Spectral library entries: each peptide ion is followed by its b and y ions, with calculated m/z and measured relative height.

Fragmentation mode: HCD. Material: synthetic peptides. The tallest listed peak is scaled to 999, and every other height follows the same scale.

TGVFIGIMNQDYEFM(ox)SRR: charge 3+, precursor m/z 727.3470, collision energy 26
159.08	77	b2
175.12	17	y1
258.14	259	b3
405.21	143	b4
418.25	7	y3
502.73	26	y7^2
518.30	52	b5
575.32	25	b6
681.30	32	y10^2
688.40	10	b7
712.36	17	y5
746.82	153	y11^2
803.36	99	y12^2
831.87	999	y13^2
888.41	436	y14^2
961.95	544	y15^2
1004.46	23	y7
1011.48	30	y16^2
1039.99	20	y17^2

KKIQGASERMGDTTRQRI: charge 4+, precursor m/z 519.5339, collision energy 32
129.10	329	b2^2
132.10	3	y1
257.20	59	b2
370.28	29	b3
387.73	313	y6^2
411.89	24	y10^3
416.26	11	y3
445.25	4	y7^2
454.90	5	y11^3
473.76	11	y8^2
483.91	4	y12^3
498.34	4	b4
499.79	6	b9^2
507.59	12	y13^3
526.60	120	y14^3
539.28	17	y9^2
553.96	6	b15^3
555.36	5	b5
569.28	480	y15^3
606.98	999	y16^3
617.33	8	y10^2
649.68	655	y17^3
651.34	95	b12^2
752.38	5	b14^2
789.39	21	y14^2
853.42	21	y15^2
909.97	5	y16^2

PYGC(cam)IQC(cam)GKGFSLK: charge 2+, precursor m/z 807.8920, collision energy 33
147.11	448	y1
260.20	302	y2
261.12	700	b2
318.14	610	b3
347.23	403	y3
478.18	834	b4
494.30	159	y4
512.77	40	y9^2
551.32	620	y5
569.31	74	y10^2
591.26	277	b5
649.32	152	y11^2
677.83	771	y12^2
679.41	135	y6
719.32	300	b6
736.44	515	y7
759.37	619	y13^2
896.47	959	y8
936.37	45	b8
1024.52	753	y9
1064.47	112	b9
1121.49	40	b10
1137.61	511	y10
1268.56	108	b11
1297.64	234	y11
1354.66	999	y12
1468.67	83	b13
1517.72	262	y13

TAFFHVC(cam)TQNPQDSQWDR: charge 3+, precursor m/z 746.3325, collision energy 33
173.09	255	b2
175.12	287	y1
290.15	106	y2
320.16	76	b3
432.20	134	b7^2
467.23	9	b4
467.70	21	y7^2
476.23	146	y3
482.72	8	b8^2
516.23	836	y8^2
546.75	9	b9^2
573.25	33	y9^2
603.77	28	b10^2
604.28	375	y4
604.29	375	b5
691.32	579	y5
703.36	360	b6
806.34	795	y6
863.39	182	b7
885.88	13	y14^2
934.40	334	y7
959.42	12	y15^2
964.43	105	b8
1031.45	999	y8
1032.95	24	y16^2
1092.49	151	b9
1145.50	161	y9
1206.54	221	b10
1534.63	10	y12

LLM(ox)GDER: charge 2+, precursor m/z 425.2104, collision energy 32
175.12	159	y1
227.18	201	b2
304.16	999	y2
312.13	74	y5^2
368.67	142	y6^2
374.21	14	b3
419.19	41	y3
476.21	445	y4
623.25	961	y5
736.33	198	y6

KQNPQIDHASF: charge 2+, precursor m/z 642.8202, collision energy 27
166.09	100	y1
253.12	112	y2
257.16	84	b2
324.16	18	y3
371.20	268	b3
457.72	49	y8^2
461.21	173	y4
468.26	16	b4
481.25	964	b8^2
514.74	17	y9^2
516.76	999	b9^2
560.28	849	b10^2
576.24	275	y5
578.77	71	y10^2
596.32	51	b5
689.33	97	y6
709.40	194	b6
817.38	55	y7
824.43	366	b7
914.44	623	y8
961.48	162	b8
1028.48	454	y9
1032.52	64	b9
1156.54	141	y10

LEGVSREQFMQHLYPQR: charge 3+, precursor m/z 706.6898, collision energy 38
175.12	739	y1
243.13	413	b2
282.15	86	y4^2
300.16	419	b3
400.23	916	y3
563.29	999	y4
642.36	81	b6
676.38	997	y5
813.44	462	y6
860.42	93	y13^2
899.46	278	b8
938.47	661	y15^2
941.50	278	y7
1002.99	363	y16^2
1046.53	321	b9
1177.57	226	b10
1305.63	339	b11

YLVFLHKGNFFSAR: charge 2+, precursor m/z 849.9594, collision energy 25
175.12	148	y1
277.15	546	b2
333.19	77	y3
376.22	340	b3
480.26	61	y4
523.29	255	b4
532.28	300	y9^2
588.82	140	y10^2
636.38	110	b5
662.35	679	y11^2
711.89	636	y12^2
741.37	53	y6
768.43	58	y13^2
773.43	340	b6
798.39	886	y7
901.53	337	b7
926.48	701	y8
958.55	41	b8
1063.54	999	y9
1176.63	310	y10
1323.70	224	y11
1422.76	81	y12
1524.80	58	b13

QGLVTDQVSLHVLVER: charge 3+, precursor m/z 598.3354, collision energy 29
175.12	209	y1
186.09	107	b2
299.17	210	b3
304.16	69	y2
376.72	241	y6^2
476.78	179	y8^2
516.31	214	y4
526.32	69	y9^2
590.35	103	y10^2
615.38	260	y5
647.86	309	y11^2
698.38	999	y12^2
747.92	489	y13^2
752.44	397	y6
832.97	90	y15^2
952.56	341	y8
1051.63	94	y9

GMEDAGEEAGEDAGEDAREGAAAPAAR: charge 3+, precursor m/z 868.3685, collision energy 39
175.12	419	y1
246.16	40	y2
318.11	73	b3
414.25	232	y4
485.28	109	y5
520.78	999	y11^2
556.32	106	y6
578.30	102	y12^2
671.33	122	y14^2
684.38	268	y8
706.85	811	y15^2
764.36	148	y16^2
813.42	166	y9
828.88	66	y17^2
857.39	352	y18^2
892.91	304	y19^2
957.43	181	y20^2
1021.95	65	y21^2
1050.46	247	y22^2
1085.98	76	y23^2
1143.50	66	y24^2

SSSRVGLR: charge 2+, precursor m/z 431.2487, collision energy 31
175.07	301	b2
175.12	999	y1
288.20	68	y2
344.22	71	y6^2
345.22	254	y3
418.20	150	b4
444.29	391	y4
574.29	173	b6
687.38	303	b7

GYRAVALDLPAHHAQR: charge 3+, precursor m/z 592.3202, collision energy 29
175.12	165	y1
256.14	29	y4^2
303.18	39	y2
324.67	218	y5^2
360.19	38	y6^2
366.21	27	b7^2
374.21	199	y3
408.71	602	y7^2
423.73	60	b8^2
465.26	742	y8^2
480.27	23	b9^2
511.27	418	y4
522.77	25	y9^2
528.80	30	b10^2
547.30	63	b5
579.31	33	y10^2
618.34	76	b6
632.84	66	b12^2
648.33	211	y5
701.37	37	b13^2
719.37	186	y6
731.42	27	b7
736.89	44	b14^2
800.92	25	b15^2
816.42	424	y7
846.45	999	b8
929.51	26	y8
959.53	236	b9
1044.53	43	y9
1127.62	82	b11
1264.68	27	b12